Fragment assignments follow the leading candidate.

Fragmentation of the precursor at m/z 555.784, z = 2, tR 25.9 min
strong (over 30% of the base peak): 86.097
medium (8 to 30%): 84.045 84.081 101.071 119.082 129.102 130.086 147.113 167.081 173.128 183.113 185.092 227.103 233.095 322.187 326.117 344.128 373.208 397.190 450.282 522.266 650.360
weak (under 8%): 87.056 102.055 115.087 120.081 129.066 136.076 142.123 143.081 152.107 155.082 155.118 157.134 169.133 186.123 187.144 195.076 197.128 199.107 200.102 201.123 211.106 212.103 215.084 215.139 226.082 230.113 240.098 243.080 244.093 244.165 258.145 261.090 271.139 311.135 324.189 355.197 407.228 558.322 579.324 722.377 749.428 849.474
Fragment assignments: none made
Top candidate: unassigned

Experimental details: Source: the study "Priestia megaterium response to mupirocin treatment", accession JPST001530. Sample organism: Priestia megaterium NBRC 15308 = ATCC 14581. Experimental condition: strain: NBRC 15308 (ATCC 14581). Enzymatic digestion was performed using trypsin. Acquired on Q Exactive.